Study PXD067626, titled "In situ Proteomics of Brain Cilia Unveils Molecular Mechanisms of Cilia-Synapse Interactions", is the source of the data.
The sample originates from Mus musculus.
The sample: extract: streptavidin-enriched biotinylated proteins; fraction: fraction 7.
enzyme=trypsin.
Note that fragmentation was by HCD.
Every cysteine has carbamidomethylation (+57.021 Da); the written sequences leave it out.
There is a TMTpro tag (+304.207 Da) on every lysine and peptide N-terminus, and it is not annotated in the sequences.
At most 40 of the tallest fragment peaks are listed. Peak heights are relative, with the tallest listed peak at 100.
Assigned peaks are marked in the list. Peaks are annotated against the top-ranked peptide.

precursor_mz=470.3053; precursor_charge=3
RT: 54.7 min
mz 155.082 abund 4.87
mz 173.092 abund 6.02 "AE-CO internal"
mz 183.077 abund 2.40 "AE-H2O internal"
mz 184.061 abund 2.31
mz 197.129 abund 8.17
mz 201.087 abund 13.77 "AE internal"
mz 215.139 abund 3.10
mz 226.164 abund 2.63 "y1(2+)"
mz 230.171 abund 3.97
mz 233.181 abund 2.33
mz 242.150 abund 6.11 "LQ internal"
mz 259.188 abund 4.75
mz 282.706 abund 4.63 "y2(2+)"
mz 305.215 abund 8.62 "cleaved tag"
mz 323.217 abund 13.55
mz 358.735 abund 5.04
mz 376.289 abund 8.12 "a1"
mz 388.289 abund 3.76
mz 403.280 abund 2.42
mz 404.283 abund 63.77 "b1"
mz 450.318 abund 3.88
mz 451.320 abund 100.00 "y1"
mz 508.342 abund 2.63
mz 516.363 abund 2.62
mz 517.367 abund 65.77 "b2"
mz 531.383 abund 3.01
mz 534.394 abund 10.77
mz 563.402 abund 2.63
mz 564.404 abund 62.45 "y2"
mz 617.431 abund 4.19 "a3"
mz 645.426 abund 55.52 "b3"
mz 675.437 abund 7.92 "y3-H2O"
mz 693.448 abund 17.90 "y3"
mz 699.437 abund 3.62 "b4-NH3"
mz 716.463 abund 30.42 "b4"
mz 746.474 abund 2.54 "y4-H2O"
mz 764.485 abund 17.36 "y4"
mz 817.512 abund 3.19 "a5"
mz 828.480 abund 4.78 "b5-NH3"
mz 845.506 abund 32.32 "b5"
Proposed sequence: VLQAELK, 99%
From protein: Acetyl-CoA carboxylase 1 (Acaca, Q5SWU9)
Species: Mus musculus
Stretches of unproven order: none